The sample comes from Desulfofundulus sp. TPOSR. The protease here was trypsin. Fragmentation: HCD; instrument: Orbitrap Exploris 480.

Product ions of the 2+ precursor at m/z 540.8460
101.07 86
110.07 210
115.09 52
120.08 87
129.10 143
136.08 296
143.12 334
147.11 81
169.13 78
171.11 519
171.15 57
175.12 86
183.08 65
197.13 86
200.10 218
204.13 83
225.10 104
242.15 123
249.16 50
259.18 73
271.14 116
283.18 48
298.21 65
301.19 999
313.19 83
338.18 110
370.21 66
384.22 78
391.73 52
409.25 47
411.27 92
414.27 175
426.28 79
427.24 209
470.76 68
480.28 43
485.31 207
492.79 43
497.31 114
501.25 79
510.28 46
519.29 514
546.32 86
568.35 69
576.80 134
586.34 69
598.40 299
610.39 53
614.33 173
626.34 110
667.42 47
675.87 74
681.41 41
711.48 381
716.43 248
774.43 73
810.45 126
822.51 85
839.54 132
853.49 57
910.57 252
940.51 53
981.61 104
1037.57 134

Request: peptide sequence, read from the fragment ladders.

With a charge of 2+, the precursor at m/z 540.8460 amounts to 1079.677 Da as a neutral molecule.

y ladder as read from the C-terminus, with water plus a proton (19.018) as the base:
y1 147.11: +128.09 = K
y2 204.13: +57.02 = G
y3 301.19: +97.06 = P
y4 414.27: +113.08 = L/I
y5 485.31: +71.04 = A
y6 598.40: +113.09 = L/I
y7 711.48: +113.08 = L/I
y8 839.54: +128.06 = Q
y9 910.57: +71.03 = A
y10 981.61: +71.04 = A
Interval from the last y ion to the full peptide (MH+): 99.07 = V

The b series is read from the N-terminus and starts from a proton (1.007):
b2 171.11: +170.10 = a gap that may be A + V, or G + L/I (this step gives no order)
b3 242.15: +71.04 = A
b4 370.21: +128.06 = Q
b ion 667.42: +297.21 = an open gap

Peptide match VAAQLLALPGK; calc. mass 1079.670 Da. These steps cannot tell L from I.

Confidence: 99%
Peak assignments: y1 147.11, y2 204.13, y3 301.19, y4 414.27, y5 485.31, y6 598.40, y7 711.48, y8 839.54, y9 910.57, y10 981.61, b2 171.11, b3 242.15, b4 370.21, b7 667.42, y1-18 129.10, y3-18 283.18, y8-17 822.51, a2 143.12, internal AQ 200.10, internal AAQ 271.14, internal LLA 298.21, internal AQL 313.19, internal AAQL 384.22, Q immonium 101.07